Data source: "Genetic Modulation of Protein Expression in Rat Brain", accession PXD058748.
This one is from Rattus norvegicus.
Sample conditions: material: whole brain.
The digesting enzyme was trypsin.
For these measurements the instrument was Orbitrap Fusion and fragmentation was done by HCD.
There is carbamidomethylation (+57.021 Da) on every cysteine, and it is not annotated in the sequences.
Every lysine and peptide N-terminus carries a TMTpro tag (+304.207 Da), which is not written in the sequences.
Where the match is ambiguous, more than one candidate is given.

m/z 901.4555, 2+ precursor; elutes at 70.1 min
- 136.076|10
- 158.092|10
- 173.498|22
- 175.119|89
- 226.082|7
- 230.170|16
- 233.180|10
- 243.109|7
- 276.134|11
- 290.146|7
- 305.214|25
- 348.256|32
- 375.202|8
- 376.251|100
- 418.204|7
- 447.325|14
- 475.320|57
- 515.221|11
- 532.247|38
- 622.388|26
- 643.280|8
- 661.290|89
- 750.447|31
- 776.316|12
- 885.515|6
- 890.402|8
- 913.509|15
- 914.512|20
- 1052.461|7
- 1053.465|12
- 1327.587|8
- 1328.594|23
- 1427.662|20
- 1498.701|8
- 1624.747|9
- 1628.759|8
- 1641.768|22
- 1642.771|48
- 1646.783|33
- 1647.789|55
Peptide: AVFQYIDENQDR
Chance of being right: 0.99
Error: -0.1 ppm; Explained intensity: 66%; Bond coverage: 11 of 11; Protein match: Cytosolic non-specific dipeptidase (Cndp2, Q6Q0N1)
Peak annotations: b1 = 376.251, y5 = 661.290, y1 = 175.119, b2 = 475.320, y4 = 532.247, a1 = 348.256, b4 = 750.447, b3 = 622.388, intact tag = 305.214, b5 = 913.509, a2 = 447.325, y6 = 776.316, int. FQ = 276.134, y4-NH3 = 515.221, y1-NH3 = 158.092, Imm-Y = 136.076, int. VFQ = 375.202, y10 = 1327.587, y5-H2O = 643.280, y2 = 290.146, y3 = 418.204, int. NQ = 243.109, y8 = 1052.461, a5 = 885.515